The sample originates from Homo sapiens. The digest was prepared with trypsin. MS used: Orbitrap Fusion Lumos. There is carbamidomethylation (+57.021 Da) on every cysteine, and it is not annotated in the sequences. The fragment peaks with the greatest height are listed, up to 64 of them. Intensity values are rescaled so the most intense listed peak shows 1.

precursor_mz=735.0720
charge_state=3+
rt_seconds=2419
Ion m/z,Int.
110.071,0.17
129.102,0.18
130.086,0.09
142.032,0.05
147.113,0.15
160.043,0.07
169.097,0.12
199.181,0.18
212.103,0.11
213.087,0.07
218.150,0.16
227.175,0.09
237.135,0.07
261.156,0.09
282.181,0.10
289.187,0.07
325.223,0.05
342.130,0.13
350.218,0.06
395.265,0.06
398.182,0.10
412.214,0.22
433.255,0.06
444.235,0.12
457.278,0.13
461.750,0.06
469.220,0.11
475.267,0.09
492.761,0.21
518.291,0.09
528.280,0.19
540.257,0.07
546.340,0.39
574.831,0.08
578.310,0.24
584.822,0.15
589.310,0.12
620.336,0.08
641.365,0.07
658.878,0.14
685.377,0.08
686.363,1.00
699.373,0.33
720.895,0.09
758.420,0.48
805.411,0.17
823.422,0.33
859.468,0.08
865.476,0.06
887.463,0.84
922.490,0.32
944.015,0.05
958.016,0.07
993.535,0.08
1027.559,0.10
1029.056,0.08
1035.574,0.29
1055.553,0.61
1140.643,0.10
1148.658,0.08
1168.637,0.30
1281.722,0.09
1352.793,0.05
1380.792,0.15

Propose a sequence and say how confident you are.
RYILPDEPAIIVHPNWAAK, 99%

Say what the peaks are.
  686.36 y6
  887.46 b7
  1055.55 b9
  758.42 b6
  546.34 b4
  823.42 y7
  922.49 y8
  1168.64 b10
  1035.57 y9
  412.21 y7++
  492.76 b8++
  528.28 b9++
  129.10 y1-H2O
  199.18 internal-IL-CO
  110.07 imm(H)
  218.15 y2
  147.11 y1
  1380.79 b12
  584.82 b10++
  658.88 y12++
  342.13 internal-PDE
  169.10 internal-PA
  589.31 y5
  444.24 b7++
  469.22 internal-PNWA
  212.10 internal-PN
  282.18 internal-PAI
  1140.64 a10
  1027.56 a9
  398.18 internal-PNW
  1281.72 b11
  130.09 y1-NH3
  475.27 y4
  518.29 y9++
  227.18 internal-IL
  574.83 y10++
  1148.66 y10
  993.54 b17++
  859.47 a7
  1029.06 b18++
  289.19 y3
  213.09 internal-PD
  540.26 internal-PNWAA
  958.02 b16++
  237.14 internal-VH
  641.37 b11++
  395.27 internal-PAII
  433.26 b3
  350.22 internal-IVH
  461.75 y8++
  1352.79 a12